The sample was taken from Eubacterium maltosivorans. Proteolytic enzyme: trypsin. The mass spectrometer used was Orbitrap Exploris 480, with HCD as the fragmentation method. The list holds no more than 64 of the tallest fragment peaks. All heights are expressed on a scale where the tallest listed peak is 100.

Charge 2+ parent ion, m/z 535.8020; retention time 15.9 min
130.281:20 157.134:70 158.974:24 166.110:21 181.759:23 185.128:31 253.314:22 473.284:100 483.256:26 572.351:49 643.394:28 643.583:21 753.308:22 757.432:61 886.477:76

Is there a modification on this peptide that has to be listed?
No, nothing to report.

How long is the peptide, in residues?
Number of residues: 10.

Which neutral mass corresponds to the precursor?
That works out to 1069.589 Da: (m/z − 1.00728) × 2.

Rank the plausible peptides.
* AIENAVGQLR, 0.99

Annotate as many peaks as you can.
a2+ at 157.134, b2+ at 185.128, y4+ at 473.284, y5+ at 572.351, y6+ at 643.394, y7+ at 757.432, y8+ at 886.477